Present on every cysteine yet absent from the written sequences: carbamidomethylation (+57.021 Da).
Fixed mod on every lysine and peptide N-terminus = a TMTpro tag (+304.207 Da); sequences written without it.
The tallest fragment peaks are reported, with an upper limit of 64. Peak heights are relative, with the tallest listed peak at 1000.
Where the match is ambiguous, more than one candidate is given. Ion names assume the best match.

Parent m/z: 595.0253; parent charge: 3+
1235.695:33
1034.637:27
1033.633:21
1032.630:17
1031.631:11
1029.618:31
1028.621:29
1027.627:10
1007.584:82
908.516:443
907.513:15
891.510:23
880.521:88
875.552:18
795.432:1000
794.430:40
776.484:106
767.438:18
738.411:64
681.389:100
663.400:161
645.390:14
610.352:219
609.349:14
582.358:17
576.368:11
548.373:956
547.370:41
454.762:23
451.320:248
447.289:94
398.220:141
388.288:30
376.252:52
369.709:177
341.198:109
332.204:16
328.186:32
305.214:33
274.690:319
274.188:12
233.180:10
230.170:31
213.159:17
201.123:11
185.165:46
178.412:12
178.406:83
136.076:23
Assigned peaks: 136.076 Imm-Y, 185.165 internal LV-CO, 213.159 internal LV, 274.690 y2++, 305.214 whole tag, 328.186 internal VLD, 332.204 y3++, 376.252 b1, 447.289 b2, 451.320 y1, 548.373 y2, 582.358 a3, 610.352 b3, 645.390 y3-H2O, 663.400 y3, 681.389 b4, 738.411 b5, 767.438 a6, 776.484 y4, 795.432 b6, 875.552 y5, 880.521 a7, 908.516 b7, 1007.584 b8, 1235.695 b10
Interpretation: AAYAGGLVLDPK (0.99)
PTMs: only the fixed ones
Molecular formula: C70[13C]14H137N15[15N]4O22
Precursor error: +0.2 ppm
Intensity explained: 82%
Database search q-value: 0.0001
Measured neutral mass: 1782.054 Da
Residues whose order the peaks leave open: none

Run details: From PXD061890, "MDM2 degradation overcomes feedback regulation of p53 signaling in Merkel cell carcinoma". The biological source of the sample is Homo sapiens. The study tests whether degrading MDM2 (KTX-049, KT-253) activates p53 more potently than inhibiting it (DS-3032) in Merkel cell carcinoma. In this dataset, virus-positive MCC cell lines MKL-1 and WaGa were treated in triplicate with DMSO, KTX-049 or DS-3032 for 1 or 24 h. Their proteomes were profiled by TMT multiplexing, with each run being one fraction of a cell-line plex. The proteins underwent trypsin digestion. MS instrument: Orbitrap Fusion Lumos | fragmentation: HCD.